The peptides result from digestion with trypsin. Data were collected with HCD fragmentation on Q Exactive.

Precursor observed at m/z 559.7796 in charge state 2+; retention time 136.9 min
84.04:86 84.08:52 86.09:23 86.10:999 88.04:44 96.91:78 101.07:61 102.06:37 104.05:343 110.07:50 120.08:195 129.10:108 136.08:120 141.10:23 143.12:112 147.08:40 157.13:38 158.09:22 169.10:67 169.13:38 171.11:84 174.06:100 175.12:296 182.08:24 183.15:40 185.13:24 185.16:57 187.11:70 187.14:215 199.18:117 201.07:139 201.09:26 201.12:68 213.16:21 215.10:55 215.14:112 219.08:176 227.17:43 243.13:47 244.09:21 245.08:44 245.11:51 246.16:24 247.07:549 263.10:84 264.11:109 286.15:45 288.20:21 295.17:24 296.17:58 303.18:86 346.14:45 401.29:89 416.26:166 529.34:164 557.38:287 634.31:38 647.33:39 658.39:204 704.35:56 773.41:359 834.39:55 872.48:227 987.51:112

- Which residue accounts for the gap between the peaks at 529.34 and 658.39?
  Observed 129.05, residue mass 129.04, matched to glutamate (E).

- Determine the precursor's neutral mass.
  Neutral mass: 1117.545 Da; formula: (m/z − 1.00728) × 2.

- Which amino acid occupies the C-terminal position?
  R, that is, arginine.

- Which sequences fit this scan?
  MDVDELLQR (almost certain, 99%)

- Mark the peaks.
  175.12 y1, 303.18 y2, 416.26 y3, 529.34 y4, 658.39 y5, 773.41 y6, 872.48 y7, 987.51 y8, 247.07 b2, 346.14 b3, 158.09 y1-NH3, 286.15 y2-NH3, 219.08 a2, 187.11 DV-CO internal, 199.18 LL-CO internal, 215.10 DV internal, 215.14 EL-CO internal, 227.17 LL internal, 243.13 EL internal, 245.08 DE internal, 84.04 Imm-E-H2O, 86.10 Imm-L/I, 88.04 Imm-D, 101.07 Imm-Q, 102.06 Imm-E, 104.05 Imm-M

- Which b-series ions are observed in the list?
  b2 and b3.

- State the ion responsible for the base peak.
  Assignment for m/z 86.10: Imm-L/I, i.e. the immonium ion of leucine or isoleucine.